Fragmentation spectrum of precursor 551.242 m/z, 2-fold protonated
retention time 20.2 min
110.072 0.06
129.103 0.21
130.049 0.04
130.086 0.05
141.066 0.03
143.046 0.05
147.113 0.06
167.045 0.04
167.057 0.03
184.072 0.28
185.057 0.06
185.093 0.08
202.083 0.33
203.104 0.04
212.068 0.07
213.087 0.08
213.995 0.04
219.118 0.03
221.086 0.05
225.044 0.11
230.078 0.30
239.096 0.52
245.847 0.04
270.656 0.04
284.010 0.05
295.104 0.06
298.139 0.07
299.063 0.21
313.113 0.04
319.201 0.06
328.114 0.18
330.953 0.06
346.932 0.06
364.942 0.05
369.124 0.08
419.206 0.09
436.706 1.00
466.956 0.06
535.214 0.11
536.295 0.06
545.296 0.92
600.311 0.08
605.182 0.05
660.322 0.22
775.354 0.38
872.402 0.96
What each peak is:
129.103: y1-H2O
130.086: y1-NH3
147.113: y1
185.093: internal DP-CO
202.083: a2
212.068: b2-H2O
213.087: internal DP
230.078: b2
298.139: internal PEA
319.201: y3
328.114: internal DPD
436.706: y8 2+
545.296: y5
660.322: y6
775.354: y7
872.402: y8
Possible peptides:
#1 NDPDDPEATK, 0.99
Modified residues: none; Elemental formula: C44H68N12O21; Calculated monoisotopic mass: 1100.4622 Da; Species: Homo sapiens; Stretches of unproven order: N1-D2, P6-E7, A8-T9

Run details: Species of origin: Homo sapiens. The digestion used trypsin. The fragments were produced by HCD.